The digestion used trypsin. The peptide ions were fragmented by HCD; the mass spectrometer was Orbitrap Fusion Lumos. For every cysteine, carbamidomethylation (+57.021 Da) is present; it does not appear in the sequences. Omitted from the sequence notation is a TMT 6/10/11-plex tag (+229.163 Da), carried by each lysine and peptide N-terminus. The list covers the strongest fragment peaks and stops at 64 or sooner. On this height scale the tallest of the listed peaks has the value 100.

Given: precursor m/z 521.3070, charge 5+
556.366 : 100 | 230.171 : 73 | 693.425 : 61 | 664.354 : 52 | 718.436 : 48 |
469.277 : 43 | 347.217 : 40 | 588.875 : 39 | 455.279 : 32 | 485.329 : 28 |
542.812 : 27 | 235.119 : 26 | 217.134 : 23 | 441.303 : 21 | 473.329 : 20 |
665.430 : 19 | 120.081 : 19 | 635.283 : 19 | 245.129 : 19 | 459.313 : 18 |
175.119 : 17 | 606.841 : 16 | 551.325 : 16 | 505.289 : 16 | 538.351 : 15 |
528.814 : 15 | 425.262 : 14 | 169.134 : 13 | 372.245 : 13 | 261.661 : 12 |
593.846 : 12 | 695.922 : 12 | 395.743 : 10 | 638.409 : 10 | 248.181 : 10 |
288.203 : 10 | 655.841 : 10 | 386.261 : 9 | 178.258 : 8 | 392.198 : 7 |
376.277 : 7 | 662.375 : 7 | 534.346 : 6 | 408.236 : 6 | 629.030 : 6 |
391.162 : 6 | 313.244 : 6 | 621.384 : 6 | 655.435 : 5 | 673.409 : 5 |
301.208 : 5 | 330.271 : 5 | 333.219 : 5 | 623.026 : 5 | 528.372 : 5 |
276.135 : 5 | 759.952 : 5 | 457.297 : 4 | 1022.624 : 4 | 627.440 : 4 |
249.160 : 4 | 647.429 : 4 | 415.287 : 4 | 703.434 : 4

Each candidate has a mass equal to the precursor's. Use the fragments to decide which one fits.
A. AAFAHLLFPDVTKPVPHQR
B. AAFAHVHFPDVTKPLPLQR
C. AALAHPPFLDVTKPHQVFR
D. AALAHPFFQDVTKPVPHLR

Candidate D, AALAHPFFQDVTKPVPHLR. The b and y ions that match come to 4 for A, 3 for B, 8 for C and 23 for D.

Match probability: 99%
What each peak is: b4 = 556.366; tag ion = 230.171; b5 = 693.425; b10^2+ = 664.354; y6 = 718.436; b7^2+ = 469.277; b5^2+ = 347.217; y8^2+ = 588.875; b3 = 485.329; b8^2+ = 542.812; int HP = 235.119; int PF-28 = 217.134; int TK-18 = 441.303; a5 = 665.430; immonium F = 120.081; int PFFQD = 635.283; int PF = 245.129; int TK = 459.313; y1 = 175.119; b9^2+ = 606.841; y4-17 = 505.289; y7^2+ = 538.351; y3 = 425.262; b2 = 372.245; y4^2+ = 261.661; y10^2+ = 695.922; b6^2+ = 395.743; y9^2+ = 638.409; y2 = 288.203; b10-17^2+ = 655.841; int PFF = 392.198; y3-17 = 408.236; b13^3+ = 629.030; int FQD = 391.162; y5 = 621.384; int VTKP = 655.435; int DVTK = 673.409; b1 = 301.208; a4 = 528.372; int FQ = 276.135; y11^2+ = 759.952